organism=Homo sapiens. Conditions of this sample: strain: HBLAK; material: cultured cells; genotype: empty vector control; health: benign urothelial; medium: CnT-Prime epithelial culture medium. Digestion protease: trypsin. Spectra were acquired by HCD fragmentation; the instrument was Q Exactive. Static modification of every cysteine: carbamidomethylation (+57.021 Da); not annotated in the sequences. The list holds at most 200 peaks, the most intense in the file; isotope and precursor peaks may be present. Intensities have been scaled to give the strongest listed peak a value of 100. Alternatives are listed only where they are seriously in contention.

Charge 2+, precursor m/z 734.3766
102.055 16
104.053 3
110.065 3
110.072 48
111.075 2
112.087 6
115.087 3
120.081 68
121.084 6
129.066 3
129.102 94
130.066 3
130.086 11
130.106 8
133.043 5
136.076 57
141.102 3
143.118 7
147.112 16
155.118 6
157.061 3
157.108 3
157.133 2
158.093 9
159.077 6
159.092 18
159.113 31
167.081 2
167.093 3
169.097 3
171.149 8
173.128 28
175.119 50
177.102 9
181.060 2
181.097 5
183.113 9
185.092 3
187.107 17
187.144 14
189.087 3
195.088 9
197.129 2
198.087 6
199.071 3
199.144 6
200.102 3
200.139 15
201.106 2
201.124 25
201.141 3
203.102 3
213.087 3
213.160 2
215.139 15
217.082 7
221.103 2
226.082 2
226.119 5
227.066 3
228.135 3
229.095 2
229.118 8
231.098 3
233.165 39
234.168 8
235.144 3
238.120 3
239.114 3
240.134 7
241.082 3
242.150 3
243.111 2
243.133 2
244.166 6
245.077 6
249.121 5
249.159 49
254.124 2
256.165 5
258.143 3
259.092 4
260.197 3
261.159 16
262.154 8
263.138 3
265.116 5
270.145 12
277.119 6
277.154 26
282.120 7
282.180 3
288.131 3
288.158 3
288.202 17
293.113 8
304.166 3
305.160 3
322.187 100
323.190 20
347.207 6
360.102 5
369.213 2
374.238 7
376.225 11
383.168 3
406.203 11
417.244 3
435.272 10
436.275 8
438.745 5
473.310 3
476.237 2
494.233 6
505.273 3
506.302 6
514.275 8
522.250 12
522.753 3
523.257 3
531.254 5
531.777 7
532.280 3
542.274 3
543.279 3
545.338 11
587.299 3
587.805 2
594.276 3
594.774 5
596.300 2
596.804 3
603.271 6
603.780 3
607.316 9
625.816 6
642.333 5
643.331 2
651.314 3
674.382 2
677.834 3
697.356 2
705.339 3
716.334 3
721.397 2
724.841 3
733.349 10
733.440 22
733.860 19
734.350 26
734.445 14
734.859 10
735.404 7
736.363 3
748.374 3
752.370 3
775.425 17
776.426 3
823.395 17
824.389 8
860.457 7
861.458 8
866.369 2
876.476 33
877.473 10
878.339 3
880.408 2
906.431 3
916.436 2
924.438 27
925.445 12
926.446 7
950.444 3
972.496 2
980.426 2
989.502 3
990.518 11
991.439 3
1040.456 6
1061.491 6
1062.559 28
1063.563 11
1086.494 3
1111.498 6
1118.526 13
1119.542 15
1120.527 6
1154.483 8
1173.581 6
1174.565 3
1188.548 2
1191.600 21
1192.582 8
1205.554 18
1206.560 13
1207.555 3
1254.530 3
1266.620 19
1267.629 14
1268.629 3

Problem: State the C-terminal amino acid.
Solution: Arginine [R].

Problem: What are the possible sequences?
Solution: LYEWTTEKELR
Reliability: 99%

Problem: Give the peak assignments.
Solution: 102.055: immonium E; 112.087: immonium R-17; 136.076: immonium Y; 157.108: y1-18; 158.093: y1-17; 159.092: immonium W; 175.119: y1; 249.159: a2; 277.154: b2; 288.202: y2; 406.203: b3; 417.244: y3; 438.745: y7(2+); 531.777: y8(2+); 532.280: y8(2+) isotope; 545.338: y4; 587.299: y9-18(2+); 587.805: y9-18(2+) isotope; 596.300: y9(2+); 596.804: y9(2+) isotope; 674.382: y5; 677.834: y10(2+); 775.425: y6; 776.426: y6 isotope; 876.476: y7; 877.473: y7 isotope; 1062.559: y8; 1063.563: y8 isotope; 1173.581: y9-18; 1174.565: y9-17; 1191.600: y9

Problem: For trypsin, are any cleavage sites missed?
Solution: n = 1; after K8.

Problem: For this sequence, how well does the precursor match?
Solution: The error is -1.3 ppm, given a calculated m/z of 734.3775.